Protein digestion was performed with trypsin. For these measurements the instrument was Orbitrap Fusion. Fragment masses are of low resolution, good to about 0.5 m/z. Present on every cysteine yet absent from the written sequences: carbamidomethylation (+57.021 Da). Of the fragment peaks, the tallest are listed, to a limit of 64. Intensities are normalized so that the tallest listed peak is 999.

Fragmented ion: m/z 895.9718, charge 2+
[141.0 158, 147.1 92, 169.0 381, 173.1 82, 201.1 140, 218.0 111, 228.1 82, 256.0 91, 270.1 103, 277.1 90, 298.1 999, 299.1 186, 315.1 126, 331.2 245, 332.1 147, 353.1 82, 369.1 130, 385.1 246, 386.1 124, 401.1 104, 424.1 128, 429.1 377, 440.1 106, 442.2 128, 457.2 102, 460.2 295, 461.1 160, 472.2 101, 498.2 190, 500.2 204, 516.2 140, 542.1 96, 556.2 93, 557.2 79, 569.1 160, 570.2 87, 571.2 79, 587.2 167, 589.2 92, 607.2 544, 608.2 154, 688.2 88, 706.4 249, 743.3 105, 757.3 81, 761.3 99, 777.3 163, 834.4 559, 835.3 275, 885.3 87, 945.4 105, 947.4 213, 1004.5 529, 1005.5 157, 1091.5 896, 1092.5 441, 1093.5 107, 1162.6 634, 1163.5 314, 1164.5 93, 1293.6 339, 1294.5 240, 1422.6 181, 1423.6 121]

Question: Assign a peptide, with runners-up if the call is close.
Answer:
- ISPAEMASGLGAVFELAK - high, 99%

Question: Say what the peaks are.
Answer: 147.1: y1+, 173.1: a2+, 201.1: b2+, 218.0: y2+, 270.1: a3+, 298.1: b3+, 331.2: y3+, 369.1: b4+, 442.2: y4-H2O+, 460.2: y4+, 498.2: b5+, 589.2: y5-H2O+, 607.2: y5+, 608.2: y5+ isotope, 688.2: y6-H2O+, 706.4: y6+, 777.3: y7+, 834.4: y8+, 835.3: y8+ isotope, 947.4: y9+, 1004.5: y10+, 1005.5: y10+ isotope, 1091.5: y11+, 1092.5: y11+ isotope, 1162.6: y12+, 1163.5: y12+ isotope, 1293.6: y13+, 1294.5: y13+ isotope, 1422.6: y14+, 1423.6: y14+ isotope

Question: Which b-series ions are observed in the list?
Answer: b2, b3, b4 and b5.